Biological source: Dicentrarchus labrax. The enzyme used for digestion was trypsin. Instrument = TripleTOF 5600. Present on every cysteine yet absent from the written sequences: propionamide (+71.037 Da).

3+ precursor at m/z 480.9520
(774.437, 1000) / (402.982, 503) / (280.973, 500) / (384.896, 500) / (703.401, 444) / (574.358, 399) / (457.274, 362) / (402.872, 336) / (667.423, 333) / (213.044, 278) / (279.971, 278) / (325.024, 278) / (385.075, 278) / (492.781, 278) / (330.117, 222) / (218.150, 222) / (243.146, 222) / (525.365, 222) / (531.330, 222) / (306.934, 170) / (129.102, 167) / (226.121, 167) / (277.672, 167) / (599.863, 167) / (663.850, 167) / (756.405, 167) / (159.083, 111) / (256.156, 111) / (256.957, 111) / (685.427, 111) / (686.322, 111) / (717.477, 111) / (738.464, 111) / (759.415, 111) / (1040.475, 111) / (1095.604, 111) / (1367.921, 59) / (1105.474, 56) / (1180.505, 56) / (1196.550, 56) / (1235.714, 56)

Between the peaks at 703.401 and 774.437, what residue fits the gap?
A gap of 71.036 fits alanine (A), residue mass 71.037.

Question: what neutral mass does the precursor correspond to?
(m/z − 1.00728) × 3 = 1439.834 Da.

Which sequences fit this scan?
* NKITPLAEEVKAK (99%)

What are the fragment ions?
129.102 = y1-H2O, 218.150 = y2, 226.121 = b2-NH3, 243.146 = b2, 277.672 = b5^2, 457.274 = b4, 492.781 = y9^2, 574.358 = y5, 599.863 = y11^2, 667.423 = b6, 703.401 = y6, 738.464 = b7, 774.437 = y7, 1095.604 = b10

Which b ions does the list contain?
b2, b4, b5, b6, b7 and b10.

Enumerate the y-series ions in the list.
y2, y5, y6, y7, y9 and y11.

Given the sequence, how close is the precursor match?
theoretical_mz=480.9522; error=-0.4 ppm.